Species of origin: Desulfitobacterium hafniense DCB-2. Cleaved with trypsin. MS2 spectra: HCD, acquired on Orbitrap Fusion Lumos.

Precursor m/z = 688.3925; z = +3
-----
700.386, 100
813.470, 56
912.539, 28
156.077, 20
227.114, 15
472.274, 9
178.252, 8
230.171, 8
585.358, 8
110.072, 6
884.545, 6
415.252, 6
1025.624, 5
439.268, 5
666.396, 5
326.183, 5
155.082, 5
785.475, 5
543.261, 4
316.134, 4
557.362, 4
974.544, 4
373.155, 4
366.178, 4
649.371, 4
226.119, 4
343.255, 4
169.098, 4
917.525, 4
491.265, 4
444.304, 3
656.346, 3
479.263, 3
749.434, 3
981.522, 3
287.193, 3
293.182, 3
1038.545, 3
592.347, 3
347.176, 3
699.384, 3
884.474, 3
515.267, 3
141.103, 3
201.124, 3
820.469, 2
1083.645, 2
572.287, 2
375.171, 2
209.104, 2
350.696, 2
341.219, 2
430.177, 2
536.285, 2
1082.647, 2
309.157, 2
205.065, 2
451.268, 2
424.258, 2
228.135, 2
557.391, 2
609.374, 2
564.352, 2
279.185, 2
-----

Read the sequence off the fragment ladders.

Precursor neutral mass is 2062.156 Da (m/z 688.3925, charge state 3+).

y fragments, read from the C-terminus, starting with one water and one proton (19.018):
y1 156.077: +137.059 = H
y2 227.114: +71.037 = A
y3 326.183: +99.069 = V
y4 439.268: +113.085 = L/I
y6 609.374: +170.106 = a gap that fits A + V, or G + L/I (order open)
y7 666.396: +57.022 = G
y9 884.474: +218.078 = a gap that fits A + M(+15.99), or M + S (order open)
y10 981.522: +97.048 = P
y11 1038.545: +57.023 = G
From the last y ion up to MH+: 1024.62 = unidentified residues

b series read N-terminus first; origin at a proton (1.007):
b1 287.193: +286.186 = G with the terminal +229.16
b2 415.252: +128.059 = Q
b3 472.274: +57.022 = G
b4 585.358: +113.084 = L/I
b5 700.386: +115.028 = D
b6 813.470: +113.084 = L/I
b7 912.539: +99.069 = V
b8 1025.624: +113.085 = L/I
b9 1082.647: +57.023 = G

Partial sequence: [+229.1629]-GQGLDLVLGP[218.078 Da]G[170.106 Da]LVAH. I and L are not distinguished.

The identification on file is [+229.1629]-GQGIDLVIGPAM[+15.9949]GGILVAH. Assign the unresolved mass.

AM[+15.9949] weighs 218.073, for the gap of 218.078.
GI weighs 170.106, for the gap of 170.106.
Total: 2062.145 Da calculated, 2062.156 Da from the precursor.

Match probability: 98%
Labelled peaks: 700.386 = b5, 813.470 = b6, 912.539 = b7, 156.077 = y1, 227.114 = y2, 472.274 = b3, 230.171 = intact tag, 585.358 = b4, 110.072 = immonium H, 884.545 = a7, 415.252 = b2, 1025.624 = b8, 439.268 = y4, 666.396 = y7, 326.183 = y3, 155.082 = int. GP, 785.475 = a6, 543.261 = int. PAM[+15.9949]GGI, 316.134 = int. PAM[+15.9949], 557.362 = a4, 974.544 = y11-CH4SO, 373.155 = int. GPAM[+15.9949], 226.119 = int. GPA, 169.098 = int. PA, 917.525 = y10-CH4SO, 491.265 = y10^2+, 749.434 = y8-CH4SO, 981.522 = y10, 287.193 = b1, 1038.545 = y11, 884.474 = y9, 141.103 = int. PA-CO, 820.469 = y9-CH4SO, 1083.645 = b9 iso1, 375.171 = int. M[+15.9949]GGI, 209.104 = y2-H2O, 341.219 = int. GGIL, 430.177 = int. PAM[+15.9949]GG, 1082.647 = b9, 205.065 = int. M[+15.9949]G, 228.135 = int. GGI, 609.374 = y6